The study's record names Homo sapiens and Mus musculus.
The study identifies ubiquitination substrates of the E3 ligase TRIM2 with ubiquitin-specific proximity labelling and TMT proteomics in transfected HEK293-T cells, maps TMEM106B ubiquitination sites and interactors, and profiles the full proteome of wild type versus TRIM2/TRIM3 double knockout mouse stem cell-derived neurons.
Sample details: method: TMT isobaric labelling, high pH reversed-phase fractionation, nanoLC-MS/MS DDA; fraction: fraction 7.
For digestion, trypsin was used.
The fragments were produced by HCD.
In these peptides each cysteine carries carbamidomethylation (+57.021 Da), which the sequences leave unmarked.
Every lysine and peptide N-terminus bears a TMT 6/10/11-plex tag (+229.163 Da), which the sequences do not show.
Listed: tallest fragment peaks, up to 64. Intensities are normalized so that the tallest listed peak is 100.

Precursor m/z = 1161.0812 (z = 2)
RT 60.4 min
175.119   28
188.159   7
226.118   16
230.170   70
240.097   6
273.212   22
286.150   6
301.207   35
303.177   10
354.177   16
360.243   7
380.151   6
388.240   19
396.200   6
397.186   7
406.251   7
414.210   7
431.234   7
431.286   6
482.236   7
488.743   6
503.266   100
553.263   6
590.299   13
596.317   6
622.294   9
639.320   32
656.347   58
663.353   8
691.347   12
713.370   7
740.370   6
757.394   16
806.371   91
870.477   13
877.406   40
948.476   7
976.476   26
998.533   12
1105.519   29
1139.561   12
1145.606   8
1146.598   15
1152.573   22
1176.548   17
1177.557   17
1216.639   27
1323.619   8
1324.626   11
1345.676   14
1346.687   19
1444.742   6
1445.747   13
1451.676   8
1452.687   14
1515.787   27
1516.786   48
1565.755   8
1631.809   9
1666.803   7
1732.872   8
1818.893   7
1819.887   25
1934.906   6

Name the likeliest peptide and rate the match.
ASDSTDAVEAFQLTPQQQR
Chance of being right: 0.99

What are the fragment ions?
y_1 = 175.119 | int PQ = 226.118 | whole tag = 230.170 | a_1 = 273.212 | y_2-NH3 = 286.150 | b_1 = 301.207 | y_2 = 303.177 | int PQQ = 354.177 | a_2 = 360.243 | b_2 = 388.240 | y_3-NH3 = 414.210 | y_3 = 431.234 | int PQQQ = 482.236 | b_3 = 503.266 | b_4 = 590.299 | y_5-NH3 = 639.320 | y_5 = 656.347 | a_5 = 663.353 | b_5 = 691.347 | y_6-NH3 = 740.370 | y_6 = 757.394 | b_6 = 806.371 | y_7 = 870.477 | b_7 = 877.406 | a_8 = 948.476 | b_8 = 976.476 | y_8 = 998.533 | b_9 = 1105.519 | y_9 = 1145.606 | p-NH3++ = 1152.573 | b_10 = 1176.548 | b_10 13C = 1177.557 | y_10 = 1216.639 | b_11 = 1323.619 | b_11 13C = 1324.626 | y_11 = 1345.676 | y_11 13C = 1346.687 | y_12 = 1444.742 | b_12 = 1451.676 | b_12 13C = 1452.687 | y_13 = 1515.787 | y_13 13C = 1516.786 | y_16 = 1818.893

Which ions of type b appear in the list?
b1, b2, b3, b4, b5, b6, b7, b8, b9, b10, b11 and b12.

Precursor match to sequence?
Theoretical m/z 1161.0822; mass error -0.8 ppm.